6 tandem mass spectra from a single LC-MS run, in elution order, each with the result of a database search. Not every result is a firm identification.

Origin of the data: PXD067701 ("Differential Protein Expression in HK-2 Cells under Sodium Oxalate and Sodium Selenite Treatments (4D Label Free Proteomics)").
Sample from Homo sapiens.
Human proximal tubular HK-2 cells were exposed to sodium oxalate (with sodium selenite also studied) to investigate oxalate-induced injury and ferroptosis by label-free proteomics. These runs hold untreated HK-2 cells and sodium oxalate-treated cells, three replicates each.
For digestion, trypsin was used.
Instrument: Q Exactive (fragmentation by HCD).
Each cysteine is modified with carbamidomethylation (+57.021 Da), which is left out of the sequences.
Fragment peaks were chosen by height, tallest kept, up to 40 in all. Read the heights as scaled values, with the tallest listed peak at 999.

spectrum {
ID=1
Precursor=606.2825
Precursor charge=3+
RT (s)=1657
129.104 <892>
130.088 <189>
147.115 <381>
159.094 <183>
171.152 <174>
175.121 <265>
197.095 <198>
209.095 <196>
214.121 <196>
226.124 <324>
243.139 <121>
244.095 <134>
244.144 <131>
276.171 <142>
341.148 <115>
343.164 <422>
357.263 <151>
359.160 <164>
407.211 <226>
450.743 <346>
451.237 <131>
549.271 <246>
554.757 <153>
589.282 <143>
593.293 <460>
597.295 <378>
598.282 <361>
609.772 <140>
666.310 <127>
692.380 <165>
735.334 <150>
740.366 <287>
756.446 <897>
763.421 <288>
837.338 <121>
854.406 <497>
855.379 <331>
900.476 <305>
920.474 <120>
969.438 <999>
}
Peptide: ENLELMSQHGCNAWK
Match confidence: 85%
Formula: C76H117N23O25S2
Termini: one end was not made by the enzyme
Peaks accounted for: 129.104 -> y1-H2O; 147.115 -> y1; 855.379 -> y7-NH3; 130.088 -> y1-NH3; 159.094 -> immonium W; 735.334 -> y6; 609.772 -> y10(2+); 244.095 -> b2; 666.310 -> y11(2+)

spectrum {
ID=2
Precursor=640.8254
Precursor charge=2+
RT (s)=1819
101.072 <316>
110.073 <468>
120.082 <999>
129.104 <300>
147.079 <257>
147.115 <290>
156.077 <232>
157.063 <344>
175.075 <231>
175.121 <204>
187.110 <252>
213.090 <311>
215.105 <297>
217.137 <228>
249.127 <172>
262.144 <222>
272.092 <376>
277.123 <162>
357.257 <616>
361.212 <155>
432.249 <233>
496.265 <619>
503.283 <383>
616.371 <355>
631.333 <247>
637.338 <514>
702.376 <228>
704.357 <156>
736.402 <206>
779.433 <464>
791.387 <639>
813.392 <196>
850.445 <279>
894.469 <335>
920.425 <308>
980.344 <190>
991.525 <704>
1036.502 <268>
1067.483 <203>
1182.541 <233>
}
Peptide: GTSGQNVSDIFR
Match confidence: 80%
Peaks accounted for: 120.082 -> immonium F; 637.338 -> y5; 101.072 -> immonium Q; 850.445 -> y7; 736.402 -> y6; 175.121 -> y1

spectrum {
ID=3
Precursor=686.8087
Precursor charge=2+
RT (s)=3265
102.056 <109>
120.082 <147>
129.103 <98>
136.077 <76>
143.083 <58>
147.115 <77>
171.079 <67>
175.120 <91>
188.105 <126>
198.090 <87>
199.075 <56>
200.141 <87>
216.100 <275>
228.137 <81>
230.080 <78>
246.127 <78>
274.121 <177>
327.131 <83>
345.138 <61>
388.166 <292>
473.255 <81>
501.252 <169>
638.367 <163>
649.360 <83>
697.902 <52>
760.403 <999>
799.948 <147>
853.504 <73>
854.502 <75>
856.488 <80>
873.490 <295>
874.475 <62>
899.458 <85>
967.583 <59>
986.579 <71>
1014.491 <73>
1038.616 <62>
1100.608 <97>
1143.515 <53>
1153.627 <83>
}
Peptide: DNEDSYMLVMR
Match confidence: 90%
Formula: C56H89N15O21S2
Termini: one end was not made by the enzyme
Peaks accounted for: 102.056 -> immonium E; 175.120 -> y1; 899.458 -> y7; 649.360 -> y5; 230.080 -> b2; 136.077 -> immonium Y; 1014.491 -> y8

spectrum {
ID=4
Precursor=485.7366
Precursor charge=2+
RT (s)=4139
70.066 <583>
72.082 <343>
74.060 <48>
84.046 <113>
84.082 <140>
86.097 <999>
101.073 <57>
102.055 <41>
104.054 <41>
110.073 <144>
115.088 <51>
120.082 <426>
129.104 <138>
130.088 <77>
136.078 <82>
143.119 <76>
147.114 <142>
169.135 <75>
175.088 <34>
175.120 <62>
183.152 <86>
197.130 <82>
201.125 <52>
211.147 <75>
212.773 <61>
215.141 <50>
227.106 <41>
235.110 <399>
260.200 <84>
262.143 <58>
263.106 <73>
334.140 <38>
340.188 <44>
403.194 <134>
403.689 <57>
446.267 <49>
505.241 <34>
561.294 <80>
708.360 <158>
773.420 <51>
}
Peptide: DFFDALDK
Match confidence: 85%
Formula: C45H63N9O15
Termini: one end was not made by the enzyme
Peaks accounted for: 86.097 -> immonium L/I; 120.082 -> immonium F; 235.110 -> a2; 708.360 -> y6; 147.114 -> y1; 84.082 -> immonium K-NH3; 129.104 -> y1-H2O; 561.294 -> y5; 130.088 -> y1-NH3; 263.106 -> b2; 262.143 -> y2; 446.267 -> y4

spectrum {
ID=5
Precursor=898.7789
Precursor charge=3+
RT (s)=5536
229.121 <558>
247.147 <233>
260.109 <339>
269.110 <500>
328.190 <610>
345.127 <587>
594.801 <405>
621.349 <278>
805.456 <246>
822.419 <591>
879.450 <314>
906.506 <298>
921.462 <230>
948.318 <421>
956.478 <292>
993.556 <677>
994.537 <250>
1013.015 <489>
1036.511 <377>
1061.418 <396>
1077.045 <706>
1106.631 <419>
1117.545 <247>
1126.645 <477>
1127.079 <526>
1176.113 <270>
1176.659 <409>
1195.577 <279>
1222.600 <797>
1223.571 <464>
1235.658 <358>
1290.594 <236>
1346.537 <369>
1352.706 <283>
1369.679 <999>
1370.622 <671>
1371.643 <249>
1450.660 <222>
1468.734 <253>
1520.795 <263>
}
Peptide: MHDYDGNN(deam)LLDGLELSTAITHVHK
Match confidence: 65%
Lower-ranked matches: MHDYDGN(deam)NLLDGLELSTAITHVHK (prob. 20%)
Peaks accounted for for the first candidate: 993.556 -> y9; 269.110 -> b2; 948.318 -> b8; 1106.631 -> y10; 1061.418 -> b9; 1346.537 -> b12; 1235.658 -> y11; 906.506 -> y8; 621.349 -> y5; 1520.795 -> y14; 805.456 -> y7

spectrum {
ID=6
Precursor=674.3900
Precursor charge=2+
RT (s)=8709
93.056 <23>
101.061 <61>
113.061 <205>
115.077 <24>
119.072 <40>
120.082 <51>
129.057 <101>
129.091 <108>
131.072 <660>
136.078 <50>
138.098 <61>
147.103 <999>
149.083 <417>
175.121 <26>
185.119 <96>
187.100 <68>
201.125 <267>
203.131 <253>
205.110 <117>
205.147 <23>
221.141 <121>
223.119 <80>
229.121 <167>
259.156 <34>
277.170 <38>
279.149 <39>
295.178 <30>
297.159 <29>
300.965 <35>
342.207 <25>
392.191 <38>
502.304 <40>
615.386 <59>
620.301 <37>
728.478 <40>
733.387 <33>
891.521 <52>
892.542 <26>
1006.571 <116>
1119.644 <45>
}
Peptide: DIIDYLLNQLK
Match confidence: 90%
Formula: C62H102N14O19
Termini: one end was not made by the enzyme
Peaks accounted for: 201.125 -> a2; 229.121 -> b2; 1006.571 -> y8; 615.386 -> y5; 136.078 -> immonium Y; 1119.644 -> y9; 728.478 -> y6; 502.304 -> y4; 620.301 -> b5; 733.387 -> b6; 342.207 -> b3